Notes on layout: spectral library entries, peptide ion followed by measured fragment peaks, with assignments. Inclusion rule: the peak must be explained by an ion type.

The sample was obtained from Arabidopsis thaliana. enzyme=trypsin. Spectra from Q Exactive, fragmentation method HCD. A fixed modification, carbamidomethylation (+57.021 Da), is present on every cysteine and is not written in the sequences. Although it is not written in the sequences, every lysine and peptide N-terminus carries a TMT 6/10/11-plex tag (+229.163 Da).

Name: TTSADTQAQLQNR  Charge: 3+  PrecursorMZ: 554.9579
* 705.358	999 [b5+]
* 175.118	611 [y1+]
* 729.397	563 [y6+]
* 530.297	550 [y4+]
* 230.170	453 [tag ion]
* 519.298	433 [b3+]
* 590.331	376 [b4+]
* 658.364	325 [y5+]
* 417.216	247 [y3+]
* 641.330	170 [y5-NH3+]
* 491.301	135 [a3+]
* 432.260	133 [b2+]
* 200.102	123 [internal QA]
* 158.091	121 [y1-NH3+]
Reliability: 0.99

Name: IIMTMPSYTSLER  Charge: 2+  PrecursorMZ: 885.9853
* 230.173	999 [tag ion]
* 343.259	634 [b1+]
* 315.263	441 [a1+]
* 175.121	380 [y1+]
* 1428.705	309 [y12+]
* 688.437	291 [b4+]
* 456.345	280 [b2+]
* 819.479	278 [b5+]
* 952.488	246 [y8+]
* 1315.622	227 [y11+]
* 587.388	192 [b3+]
* 1184.585	135 [y10+]
* 136.078	131 [Imm-Y]
* 1083.529	99 [y9+]
* 1003.560	65 [b7+]
* 588.400	64 [b3+ 13C]
* 935.467	64 [y8-NH3+]
* 801.468	63 [b5-H2O+]
* 670.427	55 [b4-H2O+]
* 428.349	53 [a2+]
* 330.152	46 [internal TMP]
* 158.094	45 [y1-NH3+]
* 791.490	44 [a5+]
* 504.288	42 [y4+]
* 449.212	37 [internal PSYT]
* 287.138	34 [y2-NH3+]
* 660.439	34 [a4+]
* 985.552	33 [b7-H2O+]
* 348.161	31 [internal PSY]
* 304.166	31 [y2+]
* 768.401	30 [y6+]
* 400.225	29 [y3-NH3+]
Reliability: 0.99

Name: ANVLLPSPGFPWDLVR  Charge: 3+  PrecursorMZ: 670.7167
* 627.400	999 [b4+]
* 120.080	742 [Imm-F]
* 514.315	733 [b3+]
* 785.429	578 [y6+]
* 740.475	494 [b5+]
* 230.169	347 [tag ion]
* 155.081	332 [internal PG]
* 415.249	269 [b2+]
* 1086.577	208 [y9+]
* 387.270	194 [y3+]
* 989.515	186 [y8+]
* 486.320	175 [a3+]
* 688.373	137 [y5+]
* 1270.656	118 [y11+]
* 175.117	113 [y1+]
* 157.096	107 [internal PS-CO]
* 1173.596	87 [y10+]
* 185.091	87 [internal PS]
Reliability: 0.99

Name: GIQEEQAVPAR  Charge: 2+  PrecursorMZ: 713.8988
* 985.517	999 [b7+]
* 175.119	974 [y1+]
* 230.171	898 [tag ion]
* 326.183	690 [y3-NH3+]
* 914.483	613 [b6+]
* 343.210	598 [y3+]
* 1084.588	542 [b8+]
* 786.422	503 [b5+]
* 657.379	440 [b4+]
* 528.336	439 [b3+]
* 287.192	421 [b1+]
* 400.277	354 [b2+]
* 641.373	340 [y6+]
* 372.282	337 [a2+]
* 770.421	314 [y7+]
* 1027.523	268 [y9+]
* 899.460	222 [y8+]
* 957.526	196 [a7+]
* 705.390	181 [p-NH3++]
* 169.098	166 [internal PA]
* 1140.606	155 [y10+]
* 704.889	136 [p-H2O++]
* 513.314	134 [y5+]
* 229.130	122 [y2-NH3+]
* 629.385	118 [a4+]
* 886.484	116 [a6+]
* 442.280	115 [y4+]
* 158.093	111 [y1-NH3+]
* 1010.497	108 [y9-NH3+]
* 258.109	107 [internal QE]
* 112.087	103 [Imm-R-NH3]
* 141.103	103 [internal PA-CO]
* 259.197	97 [a1+]
* 1056.602	96 [a8+]
* 758.424	83 [a5+]
* 1009.509	82 [y9-H2O+]
* 387.152	78 [internal QEE]
Reliability: 0.90

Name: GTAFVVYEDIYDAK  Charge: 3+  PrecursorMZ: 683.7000
* 136.075	999 [Imm-Y]
* 705.409	801 [b5+]
* 606.342	571 [b4+]
* 447.310	571 [y2+]
* 804.476	482 [b6+]
* 230.169	460 [tag ion]
* 725.399	428 [y4+]
* 562.338	396 [y3+]
* 376.274	376 [y1+]
* 120.080	323 [Imm-F]
* 408.138	207 [internal YED]
* 1212.610	174 [b9+ 13C]
* 293.112	134 [internal YE]
* 459.275	134 [b3+]
* 1211.599	133 [b9+]
* 1213.628	93 [b9+ 13C2]
* 578.349	90 [a4+]
* 677.418	85 [a5+]
* 265.118	77 [internal YE-CO]
* 545.315	58 [y3-NH3+]
* 967.541	50 [b7+]
* 388.239	50 [b2+]
* 838.483	46 [y5+]
* 245.075	46 [internal ED]
Reliability: 0.99